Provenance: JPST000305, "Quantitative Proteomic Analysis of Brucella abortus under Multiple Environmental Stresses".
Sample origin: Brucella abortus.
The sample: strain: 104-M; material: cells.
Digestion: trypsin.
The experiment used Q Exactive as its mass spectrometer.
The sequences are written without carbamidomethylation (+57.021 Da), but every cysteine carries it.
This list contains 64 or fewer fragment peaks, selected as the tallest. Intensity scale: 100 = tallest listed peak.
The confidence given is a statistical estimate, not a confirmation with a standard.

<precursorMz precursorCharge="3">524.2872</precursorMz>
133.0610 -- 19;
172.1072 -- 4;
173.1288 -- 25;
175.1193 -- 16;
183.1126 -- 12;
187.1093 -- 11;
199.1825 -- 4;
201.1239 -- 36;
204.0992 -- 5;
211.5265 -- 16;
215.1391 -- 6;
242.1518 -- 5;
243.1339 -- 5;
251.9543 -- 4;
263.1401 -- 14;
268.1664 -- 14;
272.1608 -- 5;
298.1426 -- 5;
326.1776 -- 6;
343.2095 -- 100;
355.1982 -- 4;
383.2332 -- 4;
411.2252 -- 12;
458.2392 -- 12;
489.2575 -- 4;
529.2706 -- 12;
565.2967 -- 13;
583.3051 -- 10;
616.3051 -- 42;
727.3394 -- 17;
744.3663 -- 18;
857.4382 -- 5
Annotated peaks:
mz,ion
175.1193,y1+ +R
343.2095,y3+ +PA
172.1072,y3++
458.2392,y4+ +D
529.2706,y5+ +A
616.3051,y6+ +S
744.3663,y7+ +Q
857.4382,y8+ +L
326.1776,y3-NH3+
727.3394,y7-NH3+
298.1426,b3-H2O+
411.2252,b4-H2O+
583.3051,b6-H2O+
201.1239,a2+
187.1093,internal VS
215.1391,internal TL
242.1518,internal LQ
272.1608,internal SIA
Best match: EVSIATLLQSADPAR
Assignment confidence: 99%
Modified residues: none; Chemical formula: C67H115N19O24; Error: +2.2 ppm; Cleavages seen: 7 of 14; Protein: Cytochrome c, membrane-bound (BruAb1_0039, Q57FX5); Residues: 62-76; Taxon: Brucella abortus; Precursor neutral mass: 1569.840 Da; Order not fixed by the main ion series: E1-L7, P13-A14